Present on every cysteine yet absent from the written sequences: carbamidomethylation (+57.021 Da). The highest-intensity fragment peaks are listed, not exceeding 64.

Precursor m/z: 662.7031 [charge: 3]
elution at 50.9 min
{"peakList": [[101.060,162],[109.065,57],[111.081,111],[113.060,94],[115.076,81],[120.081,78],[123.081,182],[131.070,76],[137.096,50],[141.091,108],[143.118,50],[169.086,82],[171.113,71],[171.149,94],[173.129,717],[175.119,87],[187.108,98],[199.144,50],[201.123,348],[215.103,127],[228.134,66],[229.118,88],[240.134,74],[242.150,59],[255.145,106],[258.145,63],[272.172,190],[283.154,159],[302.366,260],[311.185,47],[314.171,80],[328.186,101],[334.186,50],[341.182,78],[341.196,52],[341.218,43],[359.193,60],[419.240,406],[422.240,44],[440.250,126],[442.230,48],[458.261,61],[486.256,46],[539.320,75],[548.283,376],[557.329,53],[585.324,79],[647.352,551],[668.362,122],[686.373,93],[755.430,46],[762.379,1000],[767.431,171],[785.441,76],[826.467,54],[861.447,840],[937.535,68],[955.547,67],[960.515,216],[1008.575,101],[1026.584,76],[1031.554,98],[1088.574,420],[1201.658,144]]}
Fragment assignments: 762.38 = y6, 861.45 = y7, 173.13 = a2, 647.35 = y5, 1088.57 = y10, 419.24 = y3, 548.28 = y4, 201.12 = b2, 960.52 = y8, 272.17 = y2, 767.43 = b8-H2O, 1201.66 = y11, 215.10 = internal VD, 440.25 = b5-H2O, 668.36 = b7-H2O, 255.15 = y2-NH3, 328.19 = internal VVE, 1008.58 = b11-H2O, 1031.55 = y9, 187.11 = internal VD-CO, 171.15 = internal VV-CO, 686.37 = b7, 229.12 = internal VE, 175.12 = y1, 314.17 = internal VVD, 341.18 = b4-H2O, 120.08 = F immonium, 1026.58 = b11, 785.44 = b8, 539.32 = b6-H2O, 240.13 = b3-H2O, 171.11 = internal LG, 937.54 = b10-H2O, 955.55 = b10, 228.13 = internal GAV, 258.15 = b3, 458.26 = b5, 359.19 = b4, 242.15 = internal IGA, 557.33 = b6, 143.12 = internal LG-CO, 199.14 = internal VV, 341.22 = internal VIGA
Shortlist:
1. SLGTVVEVIGAVVDVEFPR | confident
PTMs: none
Chemical formula: C90H148N22O28
Intensity explained: 81%
Precursor neutral mass: 1985.087 Da

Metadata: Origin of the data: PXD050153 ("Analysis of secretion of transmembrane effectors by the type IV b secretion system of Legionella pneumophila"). The biological source of the sample is Legionella pneumophila. Proteins were digested with trypsin. Mass spectrometer Q Exactive, fragmentation HCD.